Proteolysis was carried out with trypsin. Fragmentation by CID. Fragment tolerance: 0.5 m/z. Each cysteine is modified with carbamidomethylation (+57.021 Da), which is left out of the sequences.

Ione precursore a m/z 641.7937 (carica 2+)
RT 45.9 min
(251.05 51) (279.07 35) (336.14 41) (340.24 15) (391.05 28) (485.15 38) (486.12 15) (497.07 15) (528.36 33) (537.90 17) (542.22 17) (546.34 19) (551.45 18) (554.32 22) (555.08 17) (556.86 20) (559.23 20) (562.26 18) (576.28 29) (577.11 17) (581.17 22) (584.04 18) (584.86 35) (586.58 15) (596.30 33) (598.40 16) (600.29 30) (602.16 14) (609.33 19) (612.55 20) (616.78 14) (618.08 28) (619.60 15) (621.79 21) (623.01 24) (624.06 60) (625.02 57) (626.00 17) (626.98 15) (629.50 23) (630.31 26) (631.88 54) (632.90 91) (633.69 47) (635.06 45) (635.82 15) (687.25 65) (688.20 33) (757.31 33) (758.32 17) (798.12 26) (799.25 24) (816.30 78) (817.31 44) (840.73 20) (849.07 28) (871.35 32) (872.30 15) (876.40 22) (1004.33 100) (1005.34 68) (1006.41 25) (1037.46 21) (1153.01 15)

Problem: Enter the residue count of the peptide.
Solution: It has 12 residues.

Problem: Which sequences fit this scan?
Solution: MFGMESDPAAVK (almost certain)

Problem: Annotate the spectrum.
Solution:
251.05 → a2
279.07 → b2
336.14 → b3
485.15 → y5
486.12 → y5 M+1
576.28 → y11++
596.30 → b5
600.29 → y6
632.90 → parent-H2O++
687.25 → y7
688.20 → y7 M+1
798.12 → b7
816.30 → y8
817.31 → y8 M+1
1004.33 → y10
1005.34 → y10 M+1
1037.46 → b10

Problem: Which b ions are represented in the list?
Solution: b2, b3, b5, b7 and b10.

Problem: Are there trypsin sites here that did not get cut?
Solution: Missed sites: 0.